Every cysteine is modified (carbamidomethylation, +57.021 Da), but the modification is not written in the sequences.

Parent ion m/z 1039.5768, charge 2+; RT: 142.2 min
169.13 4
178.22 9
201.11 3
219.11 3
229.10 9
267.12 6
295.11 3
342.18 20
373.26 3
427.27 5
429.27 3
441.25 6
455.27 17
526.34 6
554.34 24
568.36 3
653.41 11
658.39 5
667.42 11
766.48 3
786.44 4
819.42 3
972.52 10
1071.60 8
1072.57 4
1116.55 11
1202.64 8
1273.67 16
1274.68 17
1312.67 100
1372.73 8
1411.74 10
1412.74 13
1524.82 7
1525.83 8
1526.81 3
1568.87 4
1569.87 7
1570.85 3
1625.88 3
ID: VLPMLLVPVPAEAMGQLGSR
Posterior probability: 0.90
Theoretical neutral mass: 2077.1428 Da
Precursor mass error: -1.8 ppm
Matched intensity: 61%
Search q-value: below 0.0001
Source protein: Spatacsin (SPG11, Q96JI7)
Taxon: Homo sapiens
Observed mass: 2077.139 Da
Residues whose order the peaks leave open: V1-M4, P8-V9, P10-R20
Interpreted peaks:
201.11 internal PM-CO
229.10 internal PM
342.18 internal LPM
441.25 b4
455.27 internal LPML
526.34 a5
554.34 b5
667.42 b6
1116.55 y11
1312.67 y13
1411.74 y14
1412.74 y14 iso1
1524.82 y15
1525.83 y15 iso1
Likely interfering peptide: YMASGPVVAMVWQGLDVVR/2 at m/z 1039.53, with b2 295.11, y3 373.26, y6 658.39, y7 786.44, y8 972.52, y9 1071.60, y10 1202.64, y11 1273.67, y14 1568.87, y15 1625.88

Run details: Organism(s): Homo sapiens. Sample details: material: retinal pigment epithelium, organelle-enriched fraction; clinical group: early AMD (Minnesota Grading System stage 2). Enzyme: trypsin. Mass spectrometer: Orbitrap Fusion Lumos.